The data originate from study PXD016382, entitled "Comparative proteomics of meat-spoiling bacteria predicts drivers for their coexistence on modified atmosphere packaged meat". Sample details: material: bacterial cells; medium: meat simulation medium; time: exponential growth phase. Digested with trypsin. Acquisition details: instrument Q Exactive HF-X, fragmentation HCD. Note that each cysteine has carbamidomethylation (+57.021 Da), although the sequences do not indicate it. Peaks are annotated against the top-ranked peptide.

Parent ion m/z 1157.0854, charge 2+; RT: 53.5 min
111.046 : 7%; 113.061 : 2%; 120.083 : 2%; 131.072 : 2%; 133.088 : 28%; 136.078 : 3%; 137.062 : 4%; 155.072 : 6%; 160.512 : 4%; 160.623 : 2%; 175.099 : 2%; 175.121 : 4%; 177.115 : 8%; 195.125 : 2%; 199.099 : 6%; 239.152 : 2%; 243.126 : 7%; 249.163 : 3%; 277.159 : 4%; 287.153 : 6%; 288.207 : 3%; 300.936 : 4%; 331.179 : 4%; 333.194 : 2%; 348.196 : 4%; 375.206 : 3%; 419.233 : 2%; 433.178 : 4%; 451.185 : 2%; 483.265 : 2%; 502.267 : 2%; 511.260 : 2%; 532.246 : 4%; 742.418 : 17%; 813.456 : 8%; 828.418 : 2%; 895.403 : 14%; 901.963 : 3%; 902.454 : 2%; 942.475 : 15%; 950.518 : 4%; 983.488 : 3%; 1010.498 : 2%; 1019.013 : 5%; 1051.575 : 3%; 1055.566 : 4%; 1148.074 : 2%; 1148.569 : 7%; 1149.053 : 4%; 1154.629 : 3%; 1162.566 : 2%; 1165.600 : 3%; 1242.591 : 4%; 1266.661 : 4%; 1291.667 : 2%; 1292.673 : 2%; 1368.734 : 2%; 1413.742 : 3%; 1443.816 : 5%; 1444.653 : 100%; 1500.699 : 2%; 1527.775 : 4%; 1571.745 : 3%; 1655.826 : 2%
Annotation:
y1 +R 175.12
y2 +L 288.21
y6 742.42
y7 +A 813.46
y8 +H 950.52
y9 +T 1051.58
y10 +N 1165.60
y11 +T 1266.66
y12 +F 1413.74
y13 +N 1527.78
y14 +Q 1655.83
y14^2+ 828.42
y15^2+ +F 901.96
y16^2+ +Y 983.49
y17^2+ +A 1019.01
b2 +YI 277.16
b3 +A 348.20
b4 +Y 511.26
b12 1500.70
b13 +A 1571.75
y17-17^2+ 1010.50
a2 249.16
a4 483.27
precursor-18^2+ 1148.07
precursor-17^2+ 1148.57
Imm-F 120.08
Imm-Y 136.08
Proposed sequence: YIAYFQNFTNTHAPVEELR
Posterior probability: 0.99
Also possible: -
PTMs: none
Precursor error: +14.5 ppm
Intensity explained: 28%
Precursor neutral mass: 2312.156 Da